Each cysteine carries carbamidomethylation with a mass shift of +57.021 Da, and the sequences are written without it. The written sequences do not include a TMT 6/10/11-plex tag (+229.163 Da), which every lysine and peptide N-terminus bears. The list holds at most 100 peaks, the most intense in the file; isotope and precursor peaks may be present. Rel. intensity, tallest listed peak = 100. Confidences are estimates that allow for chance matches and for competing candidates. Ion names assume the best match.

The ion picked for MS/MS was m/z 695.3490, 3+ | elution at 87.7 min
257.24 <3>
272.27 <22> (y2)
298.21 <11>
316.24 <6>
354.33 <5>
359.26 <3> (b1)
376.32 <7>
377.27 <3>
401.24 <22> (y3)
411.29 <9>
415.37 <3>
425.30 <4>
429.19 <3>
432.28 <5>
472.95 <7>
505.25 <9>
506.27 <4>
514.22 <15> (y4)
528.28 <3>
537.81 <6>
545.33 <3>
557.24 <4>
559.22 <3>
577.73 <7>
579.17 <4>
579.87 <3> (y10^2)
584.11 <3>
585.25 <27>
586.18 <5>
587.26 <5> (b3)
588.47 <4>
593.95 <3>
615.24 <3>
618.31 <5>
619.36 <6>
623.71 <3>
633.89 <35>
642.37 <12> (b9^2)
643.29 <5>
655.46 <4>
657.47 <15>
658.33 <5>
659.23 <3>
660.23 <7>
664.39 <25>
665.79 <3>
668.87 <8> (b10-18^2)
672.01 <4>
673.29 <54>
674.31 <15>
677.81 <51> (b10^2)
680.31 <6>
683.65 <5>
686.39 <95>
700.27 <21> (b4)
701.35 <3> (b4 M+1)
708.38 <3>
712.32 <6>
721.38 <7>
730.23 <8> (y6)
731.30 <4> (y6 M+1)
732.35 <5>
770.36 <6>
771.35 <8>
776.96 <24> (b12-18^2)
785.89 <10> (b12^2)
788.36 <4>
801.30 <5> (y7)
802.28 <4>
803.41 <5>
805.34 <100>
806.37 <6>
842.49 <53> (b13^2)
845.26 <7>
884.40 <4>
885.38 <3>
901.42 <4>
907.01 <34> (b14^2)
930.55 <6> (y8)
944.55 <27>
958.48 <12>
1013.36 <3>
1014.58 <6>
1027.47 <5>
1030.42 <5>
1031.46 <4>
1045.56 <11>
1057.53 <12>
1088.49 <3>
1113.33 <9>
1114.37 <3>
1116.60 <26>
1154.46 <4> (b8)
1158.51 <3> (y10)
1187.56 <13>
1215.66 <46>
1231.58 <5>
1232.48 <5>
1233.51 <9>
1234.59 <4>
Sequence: ENNIPEEVEASELEPR
How sure: 0.90
Formula: C85[13C]4H143N22[15N]O34
Monoisotopic mass: 2083.0272 Da
Precursor error: -1.0 ppm
Share of listed intensity explained: 28%
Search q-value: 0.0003
Source protein: mRNA (2'-O-methyladenosine-N(6)-)-methyltransferase (Pcif1, P59114)
Residues: 384-399
Species: Mus musculus
Order not fixed by the main ion series: P5-E6, E7-V8, S11-E12, P15-R16

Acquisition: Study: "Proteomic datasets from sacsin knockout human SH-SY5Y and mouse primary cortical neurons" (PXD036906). The sample derives from Mus musculus. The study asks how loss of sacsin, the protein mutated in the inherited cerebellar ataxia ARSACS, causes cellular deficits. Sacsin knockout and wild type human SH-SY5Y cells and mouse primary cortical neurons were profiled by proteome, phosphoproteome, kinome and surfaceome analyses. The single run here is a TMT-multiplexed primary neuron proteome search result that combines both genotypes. Peptides were generated by digestion with trypsin. Spectra were acquired by CID fragmentation. The fragment scans are low resolution (about ±0.5 m/z).